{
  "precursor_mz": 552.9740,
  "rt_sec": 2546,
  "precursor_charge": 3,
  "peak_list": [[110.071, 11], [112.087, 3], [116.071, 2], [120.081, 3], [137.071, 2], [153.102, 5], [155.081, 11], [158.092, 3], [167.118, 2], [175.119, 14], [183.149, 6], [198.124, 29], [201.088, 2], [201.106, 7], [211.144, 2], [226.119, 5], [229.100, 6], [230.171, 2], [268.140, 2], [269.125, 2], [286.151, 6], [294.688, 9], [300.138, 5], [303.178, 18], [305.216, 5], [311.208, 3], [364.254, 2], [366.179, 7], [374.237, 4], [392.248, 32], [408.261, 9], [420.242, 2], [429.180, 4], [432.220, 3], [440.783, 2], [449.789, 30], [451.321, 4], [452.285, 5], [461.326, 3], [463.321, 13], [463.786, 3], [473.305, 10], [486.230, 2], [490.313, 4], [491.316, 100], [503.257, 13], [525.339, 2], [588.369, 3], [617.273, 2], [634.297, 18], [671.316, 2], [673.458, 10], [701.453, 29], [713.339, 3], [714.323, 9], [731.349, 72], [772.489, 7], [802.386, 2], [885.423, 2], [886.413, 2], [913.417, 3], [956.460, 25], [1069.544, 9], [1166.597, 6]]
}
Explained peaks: 175.119: y1 +R; 303.178: y2 +Q; 432.220: y3 +E; 503.257: y4 +A; 634.297: y5 +M; 731.349: y6 +P; 366.179: y6(2+); 802.386: y7 +A; 885.423: y8 +T[Dehydrated]; 956.460: y9 +A; 1069.544: y10 +L; 1166.597: y11 +P; 392.248: b1 +[TMTpro]-S; 491.316: b2 +V; 588.369: b3 +P; 701.453: b4 +L; 772.489: b5 +A; 158.092: y1-NH3; 286.151: y2-NH3; 486.230: y4-NH3; 617.273: y5-NH3; 713.339: y6-H2O; 714.323: y6-NH3; 473.305: b2-H2O; 364.254: a1; 463.321: a2; 673.458: a4; 137.071: internal-AT[Dehydrated]-H2O; 155.081: internal-AT[Dehydrated]; 183.149: internal-PL-CO; 201.088: internal-AE; 201.106: internal-PM-CO; 211.144: internal-PL; 226.119: internal-AT[Dehydrated]A; 229.100: internal-PM; 300.138: internal-APM; 429.180: internal-PMAE; 112.087: imm. R-NH3; 305.216: cleaved tag
Best match: [TMTpro]-SVPLAT[Dehydrated]APMAEQR [0.90]
PTMs: a TMTpro tag on the N-terminus and dehydration on T6; Calculated mass: 1655.8990 Da; Precursor mass error: +0.7 ppm; Explained intensity: 77%; Source protein: Coatomer subunit gamma-1 (COPG1, Q9Y678); Location: 578-590; Order not shown by the fragments: none

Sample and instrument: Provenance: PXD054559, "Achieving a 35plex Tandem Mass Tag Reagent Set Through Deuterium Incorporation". The sample originates from Homo sapiens. Sample details: material: cells. Peptides were produced with trypsin as the protease. Fragmentation by HCD.